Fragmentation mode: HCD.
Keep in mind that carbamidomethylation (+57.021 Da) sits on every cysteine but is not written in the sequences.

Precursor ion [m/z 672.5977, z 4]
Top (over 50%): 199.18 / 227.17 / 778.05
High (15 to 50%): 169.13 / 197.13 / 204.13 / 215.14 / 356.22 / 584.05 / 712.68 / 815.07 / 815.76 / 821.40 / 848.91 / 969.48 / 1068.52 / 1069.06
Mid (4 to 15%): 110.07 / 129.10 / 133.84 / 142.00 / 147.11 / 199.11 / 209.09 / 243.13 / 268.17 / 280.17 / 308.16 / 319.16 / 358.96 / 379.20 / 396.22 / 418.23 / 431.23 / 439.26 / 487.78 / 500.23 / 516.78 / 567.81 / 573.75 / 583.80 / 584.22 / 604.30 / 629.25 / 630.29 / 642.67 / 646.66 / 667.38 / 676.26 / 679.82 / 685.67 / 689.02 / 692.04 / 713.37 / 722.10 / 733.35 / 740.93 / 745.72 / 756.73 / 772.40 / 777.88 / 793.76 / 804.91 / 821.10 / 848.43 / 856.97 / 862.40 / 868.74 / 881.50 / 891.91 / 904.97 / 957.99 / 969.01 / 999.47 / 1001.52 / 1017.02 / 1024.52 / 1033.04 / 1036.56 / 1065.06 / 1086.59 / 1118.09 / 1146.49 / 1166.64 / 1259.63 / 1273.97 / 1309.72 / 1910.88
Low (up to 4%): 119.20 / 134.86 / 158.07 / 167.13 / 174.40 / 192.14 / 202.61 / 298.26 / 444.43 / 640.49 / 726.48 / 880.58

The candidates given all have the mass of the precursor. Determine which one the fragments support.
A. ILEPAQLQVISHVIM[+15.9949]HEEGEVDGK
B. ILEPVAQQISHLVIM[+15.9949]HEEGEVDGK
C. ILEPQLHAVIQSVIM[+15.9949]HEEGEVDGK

B, namely ILEPVAQQISHLVIM[+15.9949]HEEGEVDGK. b and y ions matched in the spectrum: 14 for A, 17 for B and 14 for C.

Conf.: secure
Marked peaks:
110.07	imm. H
129.10	y1-H2O
147.11	y1
197.13	internal-PV
199.18	a2
204.13	y2
215.14	internal-LE-CO
227.17	b2
243.13	internal-LE
268.17	internal-PVA
319.16	y3
356.22	b3
418.23	y4
439.26	internal-LEPV
500.23	y9(2+)
573.75	y10(2+)
604.30	y6
630.29	y11(2+)
679.82	y12(2+)
689.02	y18(3+)
712.68	y19(3+)
733.35	y7
745.72	y20(3+)
778.05	y21(3+)
848.43	y15(2+)
862.40	y8
969.01	b17-H2O(2+)
1024.52	y18-NH3(2+)
1068.52	y19(2+)
1146.49	y10